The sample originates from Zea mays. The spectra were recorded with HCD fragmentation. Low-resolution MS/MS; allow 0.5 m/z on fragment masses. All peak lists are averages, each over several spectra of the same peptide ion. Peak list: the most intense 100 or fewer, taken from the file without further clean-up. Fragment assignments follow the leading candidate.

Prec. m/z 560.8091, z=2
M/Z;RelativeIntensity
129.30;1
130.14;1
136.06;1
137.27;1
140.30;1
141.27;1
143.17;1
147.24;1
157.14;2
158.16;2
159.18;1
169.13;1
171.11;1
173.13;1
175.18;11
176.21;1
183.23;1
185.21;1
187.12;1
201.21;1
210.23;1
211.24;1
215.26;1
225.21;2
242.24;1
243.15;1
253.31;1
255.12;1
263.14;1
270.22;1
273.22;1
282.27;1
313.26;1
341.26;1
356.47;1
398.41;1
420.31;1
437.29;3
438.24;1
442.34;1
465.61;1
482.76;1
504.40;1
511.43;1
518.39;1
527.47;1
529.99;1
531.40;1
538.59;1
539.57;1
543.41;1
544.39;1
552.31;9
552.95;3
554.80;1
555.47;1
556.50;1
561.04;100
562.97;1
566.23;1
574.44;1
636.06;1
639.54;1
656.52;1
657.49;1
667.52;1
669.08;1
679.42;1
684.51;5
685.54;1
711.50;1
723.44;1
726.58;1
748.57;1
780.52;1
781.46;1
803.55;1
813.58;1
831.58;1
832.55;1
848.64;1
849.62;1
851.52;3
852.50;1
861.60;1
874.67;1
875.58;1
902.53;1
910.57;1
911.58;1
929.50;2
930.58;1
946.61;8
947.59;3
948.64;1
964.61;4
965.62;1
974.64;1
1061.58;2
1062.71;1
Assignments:
175.18 y1 +R
437.29 y3 +FD
679.42 y5 +LE
780.52 y6 +T
851.52 y7 +A
964.61 y8 +I
270.22 b2 +RI
341.26 b3 +A
442.34 b4 +T
555.47 b5 +L
684.51 b6 +E
831.58 b7 +F
946.61 b8 +D
157.14 y1-18
158.16 y1-17
273.22 y2-17
420.31 y3-17
253.31 b2-17
667.52 b6-17
813.58 b7-18
929.50 b8-17
129.30 a1
242.24 a2
313.26 a3
527.47 a5
656.52 a6
438.24 y3 13C
556.50 b5 13C
685.54 b6 13C
781.46 y6 13C
832.55 b7 13C
852.50 y7 13C
930.58 b8-17 13C
965.62 y8 13C
Matches:
* RIATLEFDR (0.99)
Formula: C49H81N15O15 | Theoretical neutral mass: 1119.6037 Da